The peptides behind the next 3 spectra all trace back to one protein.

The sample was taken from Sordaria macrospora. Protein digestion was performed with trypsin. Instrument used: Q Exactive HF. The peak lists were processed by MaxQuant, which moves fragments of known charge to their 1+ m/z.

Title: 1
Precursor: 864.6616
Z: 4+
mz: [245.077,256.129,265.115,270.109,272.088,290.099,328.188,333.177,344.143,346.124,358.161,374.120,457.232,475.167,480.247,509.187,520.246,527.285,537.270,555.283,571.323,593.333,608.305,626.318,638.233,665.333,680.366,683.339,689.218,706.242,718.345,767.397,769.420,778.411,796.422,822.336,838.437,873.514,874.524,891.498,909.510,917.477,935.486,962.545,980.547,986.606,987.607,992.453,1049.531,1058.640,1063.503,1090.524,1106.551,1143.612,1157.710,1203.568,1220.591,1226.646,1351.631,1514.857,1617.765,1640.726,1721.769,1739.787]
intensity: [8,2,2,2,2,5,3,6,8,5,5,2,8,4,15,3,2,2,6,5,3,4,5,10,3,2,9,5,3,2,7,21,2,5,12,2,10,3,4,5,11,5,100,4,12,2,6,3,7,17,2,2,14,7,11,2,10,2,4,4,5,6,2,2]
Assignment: ASEGPLAGILAYTEDEVVSSDMNGNPASSIFDAK (confidence 99%)
Ion assignments:
* 333.177 = y3
* 480.247 = y4
* 593.333 = y5
* 680.366 = y6
* 767.397 = y7
* 838.437 = y8
* 935.486 = y9
* 1049.531 = y10
* 1106.551 = y11
* 1220.591 = y12
* 1351.631 = y13
* 1640.726 = y16
* 1739.787 = y17
* 555.283 = b6
* 626.318 = b7
* 683.339 = b8
* 796.422 = b9
* 909.510 = b10
* 980.547 = b11
* 1143.612 = b12
* 1617.765 = b16
* 917.477 = y9-H2O
* 1203.568 = y12-NH3
* 1721.769 = y17-H2O
* 270.109 = b3-H2O
* 537.270 = b6-H2O
* 608.305 = b7-H2O
* 665.333 = b8-H2O
* 778.411 = b9-H2O
* 891.498 = b10-H2O
* 962.545 = b11-H2O
* 1226.646 = b13-H2O
* 527.285 = a6
* 245.077 = int(ED)
* 256.129 = int(PAS)
* 272.088 = int(SSD-H2O)
* 290.099 = int(SSD)
* 328.188 = int(EVV)
* 346.124 = int(TED)
* 374.120 = int(EDE)
* 475.167 = int(TEDE)
* 509.187 = int(YTED)

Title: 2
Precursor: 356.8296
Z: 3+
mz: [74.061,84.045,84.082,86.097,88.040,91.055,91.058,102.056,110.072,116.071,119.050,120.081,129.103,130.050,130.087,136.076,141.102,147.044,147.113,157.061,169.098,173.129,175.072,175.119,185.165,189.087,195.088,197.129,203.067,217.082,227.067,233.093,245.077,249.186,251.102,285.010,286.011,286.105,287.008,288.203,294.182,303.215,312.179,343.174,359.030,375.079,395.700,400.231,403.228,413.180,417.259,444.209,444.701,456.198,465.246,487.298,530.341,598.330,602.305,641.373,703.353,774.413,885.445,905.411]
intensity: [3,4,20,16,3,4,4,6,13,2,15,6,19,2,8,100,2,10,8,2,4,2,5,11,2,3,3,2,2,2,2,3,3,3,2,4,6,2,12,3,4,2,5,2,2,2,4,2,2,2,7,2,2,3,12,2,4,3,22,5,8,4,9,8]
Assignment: YDSTHGNFK (confidence 99%)
Ion assignments:
* 147.113 = y1
* 74.061 = y1++
* 294.182 = y2
* 465.246 = y4
* 602.305 = y5
* 703.353 = y6
* 395.700 = y7++
* 905.411 = y8
* 129.103 = y1-H2O
* 130.087 = y1-NH3
* 343.174 = y6-H2O++
* 444.209 = y8-H2O++
* 444.701 = y8-NH3++
* 251.102 = a2
* 175.072 = int(DS-CO)
* 189.087 = int(ST)
* 195.088 = int(HG)
* 203.067 = int(DS)
* 456.198 = int(HGNF)
* 84.082 = imm. K-NH3
* 88.040 = imm. D
* 110.072 = imm. H
* 120.081 = imm. F
* 136.076 = imm. Y

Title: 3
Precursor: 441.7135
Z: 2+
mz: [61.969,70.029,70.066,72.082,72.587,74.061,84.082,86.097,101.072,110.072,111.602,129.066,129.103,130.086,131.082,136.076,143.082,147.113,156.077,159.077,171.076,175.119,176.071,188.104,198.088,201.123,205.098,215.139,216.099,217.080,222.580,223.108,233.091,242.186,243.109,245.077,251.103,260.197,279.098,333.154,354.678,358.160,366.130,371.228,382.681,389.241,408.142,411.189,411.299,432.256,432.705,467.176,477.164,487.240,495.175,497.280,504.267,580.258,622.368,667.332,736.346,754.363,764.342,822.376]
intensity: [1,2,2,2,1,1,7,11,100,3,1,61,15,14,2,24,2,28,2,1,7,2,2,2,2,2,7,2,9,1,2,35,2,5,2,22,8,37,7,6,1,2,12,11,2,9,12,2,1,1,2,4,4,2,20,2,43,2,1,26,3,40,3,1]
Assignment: GASYDEIK (confidence 99%)
Ion assignments:
* 147.113 = y1
* 260.197 = y2
* 389.241 = y3
* 504.267 = y4
* 667.332 = y5
* 754.363 = y6
* 129.066 = b2
* 216.099 = b3
* 129.103 = y1-H2O
* 130.086 = y1-NH3
* 242.186 = y2-H2O
* 371.228 = y3-H2O
* 487.240 = y4-NH3
* 736.346 = y6-H2O
* 198.088 = b3-H2O
* 101.072 = a2
* 188.104 = a3
* 432.705 = parent-H2O++
* 131.082 = int(AS-CO)
* 159.077 = int(AS)
* 223.108 = int(SY-CO)
* 233.091 = int(SY-H2O)
* 245.077 = int(DE)
* 251.103 = int(SY)
* 279.098 = int(YD)
* 358.160 = int(DEI)
* 366.130 = int(SYD)
* 408.142 = int(YDE)
* 495.175 = int(SYDE)
* 84.082 = imm. K-NH3
* 86.097 = imm. L/I
* 136.076 = imm. Y

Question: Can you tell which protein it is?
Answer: Glyceraldehyde-3-phosphate dehydrogenase (GPD, Q8WZN0).

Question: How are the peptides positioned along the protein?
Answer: YDSTHGNFK (48-56), GASYDEIK (251-258), ASEGPLAGILAYTEDEVVSSDMNGNPASSIFDAK (264-297).

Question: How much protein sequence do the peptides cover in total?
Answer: The covered part amounts to 51 of 338 residues (15%).